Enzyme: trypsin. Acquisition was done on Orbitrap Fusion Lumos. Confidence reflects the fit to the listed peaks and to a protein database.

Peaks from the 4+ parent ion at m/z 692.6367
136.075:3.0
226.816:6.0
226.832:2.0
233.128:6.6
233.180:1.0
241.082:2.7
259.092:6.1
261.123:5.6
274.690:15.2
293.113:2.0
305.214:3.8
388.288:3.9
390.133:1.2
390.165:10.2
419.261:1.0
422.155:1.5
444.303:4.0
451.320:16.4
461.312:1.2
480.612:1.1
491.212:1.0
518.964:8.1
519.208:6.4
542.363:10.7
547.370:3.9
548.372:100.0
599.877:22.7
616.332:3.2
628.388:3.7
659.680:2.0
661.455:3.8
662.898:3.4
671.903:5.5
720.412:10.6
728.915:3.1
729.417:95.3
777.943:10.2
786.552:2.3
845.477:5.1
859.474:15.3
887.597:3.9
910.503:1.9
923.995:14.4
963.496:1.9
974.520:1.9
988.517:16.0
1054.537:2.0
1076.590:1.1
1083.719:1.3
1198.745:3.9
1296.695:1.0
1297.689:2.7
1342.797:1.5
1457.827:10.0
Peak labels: imm(Y) (136.075); int(PY-CO) (233.128); int(EE-H2O) (241.082); int(EE) (259.092); int(PY) (261.123); y2(2+) (274.690); int(YE) (293.113); intact tag (305.214); int(EEM) (390.133); int(PYE) (390.165); int(YEE) (422.155); b5(2+) (444.303); y1 (451.320); b1 (461.312); int(PYEE) (519.208); b7(2+) (542.363); y2 (548.372); b8(2+) (599.877); b9(2+) (628.388); y3 (661.455); b10-H2O(2+) (662.898); b10(2+) (671.903); b11-H2O(2+) (720.412); b11(2+) (729.417); b12(2+) (777.943); b4 (786.552); b13(2+) (859.474); b5 (887.597); b14(2+) (923.995); b15(2+) (988.517); b7 (1083.719); b8 (1198.745); b10 (1342.797); b11 (1457.827)
Top hit: (tmtpro)-RLVITPVDGSDPYEEMIPK(tmtpro)
ID confidence: firm, 99%
Molecular formula: C112[13C]14H205N25[15N]4O37S
Calculated monoisotopic mass: 2766.5123 Da
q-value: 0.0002
Neutral mass: 2766.518 Da
Stretches of unproven order: L2-I4, P6-V7